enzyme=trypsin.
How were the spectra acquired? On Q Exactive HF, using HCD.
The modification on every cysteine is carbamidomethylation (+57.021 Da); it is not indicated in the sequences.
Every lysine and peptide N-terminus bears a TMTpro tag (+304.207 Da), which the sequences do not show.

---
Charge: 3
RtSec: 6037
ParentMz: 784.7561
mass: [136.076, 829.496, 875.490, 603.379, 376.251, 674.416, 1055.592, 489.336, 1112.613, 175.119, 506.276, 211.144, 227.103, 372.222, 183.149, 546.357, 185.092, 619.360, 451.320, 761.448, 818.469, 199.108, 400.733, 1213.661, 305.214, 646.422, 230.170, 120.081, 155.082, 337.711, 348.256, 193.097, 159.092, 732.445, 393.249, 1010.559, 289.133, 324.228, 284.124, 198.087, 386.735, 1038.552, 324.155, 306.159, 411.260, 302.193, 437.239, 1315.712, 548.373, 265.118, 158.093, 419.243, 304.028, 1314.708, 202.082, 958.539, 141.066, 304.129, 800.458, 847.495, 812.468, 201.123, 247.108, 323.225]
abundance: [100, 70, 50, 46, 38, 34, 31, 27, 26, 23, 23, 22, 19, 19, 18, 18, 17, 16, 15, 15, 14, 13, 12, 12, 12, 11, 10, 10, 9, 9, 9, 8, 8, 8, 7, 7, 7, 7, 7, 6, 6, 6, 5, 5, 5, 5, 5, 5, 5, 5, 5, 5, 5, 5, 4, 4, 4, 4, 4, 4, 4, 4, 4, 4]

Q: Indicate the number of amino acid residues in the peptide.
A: Length: 21 residues.

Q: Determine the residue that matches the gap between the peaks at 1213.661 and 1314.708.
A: The step is 101.047; threonine (T) has residue mass 101.048 and matches it.

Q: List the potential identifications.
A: ALGGASGGYTTGPEPLISLMR
Confidence in the match: 99%
Runners-up: none close

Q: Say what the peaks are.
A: 136.08 = imm Y, 829.50 = y(7), 875.49 = b(8), 603.38 = b(4), 376.25 = b(1), 674.42 = b(5), 1055.59 = y(9), 489.34 = b(2), 1112.61 = y(10), 175.12 = y(1), 506.28 = y(4), 211.14 = internal PL, 227.10 = internal PE, 183.15 = internal PL-CO, 546.36 = b(3), 619.36 = y(5), 761.45 = b(6), 818.47 = b(7), 199.11 = internal PE-CO, 1213.66 = y(11), 305.21 = tag ion, 646.42 = a(5), 155.08 = internal GP, 348.26 = a(1), 732.45 = y(6), 1010.56 = a(9), 289.13 = y(2)-NH3, 324.23 = internal PLI, 284.12 = internal GPE, 1038.55 = b(9), 324.16 = internal PEP, 306.16 = y(2), 411.26 = internal PLIS, 437.24 = internal PEPL, 1315.71 = y(12) isotope, 265.12 = internal YT, 158.09 = y(1)-NH3, 419.24 = y(3), 1314.71 = y(12), 202.08 = internal SGG, 958.54 = y(8), 800.46 = b(7)-H2O, 847.50 = a(8), 812.47 = y(7)-NH3, 201.12 = internal IS, 247.11 = internal YT-H2O

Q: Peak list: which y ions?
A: y1, y2, y3, y4, y5, y6, y7, y8, y9, y10, y11 and y12.

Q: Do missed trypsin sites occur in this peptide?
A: Zero.